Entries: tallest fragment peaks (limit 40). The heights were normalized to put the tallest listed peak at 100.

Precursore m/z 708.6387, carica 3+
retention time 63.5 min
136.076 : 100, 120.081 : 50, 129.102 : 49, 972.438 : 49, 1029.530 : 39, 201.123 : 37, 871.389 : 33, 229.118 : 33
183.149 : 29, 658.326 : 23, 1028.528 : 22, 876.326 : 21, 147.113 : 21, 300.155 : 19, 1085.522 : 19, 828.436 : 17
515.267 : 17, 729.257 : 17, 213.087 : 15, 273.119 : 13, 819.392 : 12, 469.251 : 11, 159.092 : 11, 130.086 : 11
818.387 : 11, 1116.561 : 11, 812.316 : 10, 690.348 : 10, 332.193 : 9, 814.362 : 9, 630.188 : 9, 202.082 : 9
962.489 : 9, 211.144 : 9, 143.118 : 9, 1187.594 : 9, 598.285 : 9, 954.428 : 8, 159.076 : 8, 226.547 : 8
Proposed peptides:
1. M[Oxidation]M[Oxidation]GYDVFYLTGTDEHGQK (prob. 99%)
Modifications: oxidation on M1 and oxidation on M2
Molecular formula: C92H134N22O32S2
Explained intensity: 52%
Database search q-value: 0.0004
From protein: Methionine--tRNA ligase (metG, H9UC66)
Species: Fervidobacterium pennivorans
Order not shown by the fragments: M1-D5, T12-E14, G16-Q17
Labelled peaks: 147.113: y(1); 332.193: y(3); 469.251: y(4); 814.362: y(7); 871.389: y(8); 972.438: y(9); 1085.522: y(10); 630.188: b(5); 729.257: b(6); 876.326: b(7); 129.102: y(1)-H2O; 130.086: y(1)-NH3; 954.428: y(9)-H2O; 159.076: int(TG); 120.081: immonium F; 136.076: immonium Y

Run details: Biological source: Fervidobacterium pennivorans DSM 9078. Sample conditions: strain: DSM 9078; genome: CP003260. The digesting enzyme was trypsin. Note that the instrument was Orbitrap Exploris 480.